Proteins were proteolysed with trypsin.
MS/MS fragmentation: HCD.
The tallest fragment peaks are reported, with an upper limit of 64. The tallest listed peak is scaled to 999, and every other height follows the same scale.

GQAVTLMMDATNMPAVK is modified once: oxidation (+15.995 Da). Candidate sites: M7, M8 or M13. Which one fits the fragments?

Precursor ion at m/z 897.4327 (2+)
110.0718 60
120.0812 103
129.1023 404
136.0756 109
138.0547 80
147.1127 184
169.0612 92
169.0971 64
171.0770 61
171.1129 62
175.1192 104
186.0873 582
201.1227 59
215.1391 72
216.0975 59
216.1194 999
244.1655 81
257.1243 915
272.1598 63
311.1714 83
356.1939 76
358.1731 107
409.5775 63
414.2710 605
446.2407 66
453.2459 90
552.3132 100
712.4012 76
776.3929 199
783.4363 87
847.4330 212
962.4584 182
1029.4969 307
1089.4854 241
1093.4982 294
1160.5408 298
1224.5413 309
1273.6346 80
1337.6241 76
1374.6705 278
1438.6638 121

It sits on M13: GQAVTLMMDATNM(ox)PAVK. y7 at 776.3929, y8 at 847.4330 and y9 at 962.4584 can be matched with the modification on M13, but not with it on M8. The ions y7 at 776.3929, y8 at 847.4330 and y10 at 1093.4982 fit M13 and not M7.

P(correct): 99%
Annotation: y1 147.1127, y4 414.2710, y7 776.3929, y8 847.4330, y9 962.4584, y10 1093.4982, y11 1224.5413, y12 1337.6241, y13 1438.6638, b2 186.0873, b3 257.1243, b4 356.1939, y1-H2O 129.1023, y7-CH4SO 712.4012, y8-CH4SO 783.4363, y10-CH4SO 1029.4969, y11-CH4SO 1160.5408, y12-CH4SO 1273.6346, y13-CH4SO 1374.6705, b2-NH3 169.0612, b6-H2O 552.3132, PA internal 169.0971, AV internal 171.1129, VT internal 201.1227, TL internal 215.1391, TN internal 216.0975, AVT internal 272.1598